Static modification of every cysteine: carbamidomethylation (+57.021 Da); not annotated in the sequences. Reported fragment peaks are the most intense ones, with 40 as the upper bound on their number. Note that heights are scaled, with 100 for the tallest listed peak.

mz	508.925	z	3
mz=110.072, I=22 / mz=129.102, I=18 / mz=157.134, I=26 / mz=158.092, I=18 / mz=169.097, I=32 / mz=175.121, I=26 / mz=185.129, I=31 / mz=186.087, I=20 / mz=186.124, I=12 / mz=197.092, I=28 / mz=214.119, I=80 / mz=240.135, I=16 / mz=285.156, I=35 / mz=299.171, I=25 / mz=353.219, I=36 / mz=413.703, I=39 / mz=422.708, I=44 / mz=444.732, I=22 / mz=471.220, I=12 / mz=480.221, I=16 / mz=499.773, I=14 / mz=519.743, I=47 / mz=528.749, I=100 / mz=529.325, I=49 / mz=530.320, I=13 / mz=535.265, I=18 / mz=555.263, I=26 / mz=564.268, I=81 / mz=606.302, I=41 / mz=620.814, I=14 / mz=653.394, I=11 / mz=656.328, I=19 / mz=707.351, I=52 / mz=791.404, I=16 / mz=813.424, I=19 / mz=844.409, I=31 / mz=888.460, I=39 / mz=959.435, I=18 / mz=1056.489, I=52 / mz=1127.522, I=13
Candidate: VNALAPDHTATAGMR (prob. 0.99)
Mods: none
Calculated mass: 1523.7515 Da
Matched intensity: 82%
Bond coverage: 10 of 14
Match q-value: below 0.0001
Source protein: Short-chain dehydrogenase (FRAAL5011, Q0RFU0)
Location: 191-205
Measured neutral mass: 1523.753 Da
Stretches of unproven order: V1-N2, T11-M14
Assignments: 110.072: H immonium, 157.134: AL-CO internal, 158.092: y(1)-NH3, 169.097: AP internal, 175.121: y(1), 185.129: AL internal, 186.087: NA internal, 186.124: a(2), 197.092: b(2)-NH3, 214.119: b(2), 285.156: b(3), 299.171: NAL internal, 353.219: ALAP internal, 413.703: y(8)-H2O²⁺, 422.708: y(8)²⁺, 471.220: y(9)-H2O²⁺, 480.221: y(9)²⁺, 519.743: y(10)-H2O²⁺, 528.749: y(10)²⁺, 535.265: y(5), 555.263: y(11)-H2O²⁺, 564.268: y(11)²⁺, 606.302: y(6), 620.814: y(12)²⁺, 656.328: y(13)²⁺, 707.351: y(7), 844.409: y(8), 959.435: y(9), 1056.489: y(10), 1127.522: y(11)

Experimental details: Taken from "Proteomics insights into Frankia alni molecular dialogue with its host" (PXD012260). Sample organism: Frankia alni ACN14a. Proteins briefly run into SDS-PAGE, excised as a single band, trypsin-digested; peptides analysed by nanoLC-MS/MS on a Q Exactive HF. Experimental condition: strain: ACN14a. For digestion, trypsin was used.